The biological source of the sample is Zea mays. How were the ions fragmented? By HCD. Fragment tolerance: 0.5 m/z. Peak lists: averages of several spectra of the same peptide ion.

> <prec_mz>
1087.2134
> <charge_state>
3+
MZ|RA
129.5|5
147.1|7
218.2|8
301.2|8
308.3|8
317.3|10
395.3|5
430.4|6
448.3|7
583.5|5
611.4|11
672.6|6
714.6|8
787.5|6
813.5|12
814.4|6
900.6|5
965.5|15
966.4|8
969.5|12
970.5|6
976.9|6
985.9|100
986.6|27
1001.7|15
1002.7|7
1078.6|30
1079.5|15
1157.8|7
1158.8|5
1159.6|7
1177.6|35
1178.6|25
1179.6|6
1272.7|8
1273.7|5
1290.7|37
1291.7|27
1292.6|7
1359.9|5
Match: YHFTADDDLVLPPLSTDSDGVTLDELIVAK, 0.99
Modifications: none; Elemental formula: C146H227N33O51; Share of listed intensity explained: 77%; Backbone bonds with an ion: 17 of 29; Order not shown by the fragments: Y1-H2, T4-D8, P12-D17, G20-V21, E25-L26
Assignments: 147.1 -> y1, 218.2 -> y2, 301.2 -> b2, 317.3 -> y3, 430.4 -> y4, 448.3 -> b3, 672.6 -> y6, 787.5 -> y7, 900.6 -> y8, 965.5 -> b8, 966.4 -> b8 isotope, 985.9 -> y19 2+, 1001.7 -> y9, 1002.7 -> y9 isotope, 1078.6 -> b9, 1079.5 -> b9 isotope, 1157.8 -> y11, 1158.8 -> y11 isotope, 1159.6 -> b10-H2O, 1177.6 -> b10, 1178.6 -> b10 isotope, 1272.7 -> y12, 1273.7 -> y12 isotope, 1290.7 -> b11, 1291.7 -> b11 isotope, 1359.9 -> y13